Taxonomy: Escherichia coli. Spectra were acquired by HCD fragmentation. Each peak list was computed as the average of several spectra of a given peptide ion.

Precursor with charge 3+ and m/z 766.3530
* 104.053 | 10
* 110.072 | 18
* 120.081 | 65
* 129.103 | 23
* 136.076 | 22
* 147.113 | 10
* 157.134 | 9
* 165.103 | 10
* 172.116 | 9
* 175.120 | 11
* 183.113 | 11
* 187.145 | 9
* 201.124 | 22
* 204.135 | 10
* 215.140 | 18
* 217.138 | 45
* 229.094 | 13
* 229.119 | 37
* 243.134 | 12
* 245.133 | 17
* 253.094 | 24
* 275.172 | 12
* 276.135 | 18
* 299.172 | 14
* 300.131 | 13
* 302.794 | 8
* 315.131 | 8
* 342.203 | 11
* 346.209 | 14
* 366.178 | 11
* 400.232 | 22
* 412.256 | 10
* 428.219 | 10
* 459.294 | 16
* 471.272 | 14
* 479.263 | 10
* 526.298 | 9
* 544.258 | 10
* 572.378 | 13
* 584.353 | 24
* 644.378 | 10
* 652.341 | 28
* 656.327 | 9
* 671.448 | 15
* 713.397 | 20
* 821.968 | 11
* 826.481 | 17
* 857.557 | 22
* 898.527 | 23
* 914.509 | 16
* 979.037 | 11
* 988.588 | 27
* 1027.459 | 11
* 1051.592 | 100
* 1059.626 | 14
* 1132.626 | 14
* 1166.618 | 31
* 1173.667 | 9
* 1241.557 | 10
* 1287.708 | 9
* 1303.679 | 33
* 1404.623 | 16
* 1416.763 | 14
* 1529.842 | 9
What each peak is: 110.072 Imm-H; 120.081 Imm-F; 136.076 Imm-Y; 175.120 y1; 1027.459 y7; 1241.557 y9; 1404.623 y10
Proposed sequence: ASFQSSATIYDVC[+57.0215]FNHFFR 0.60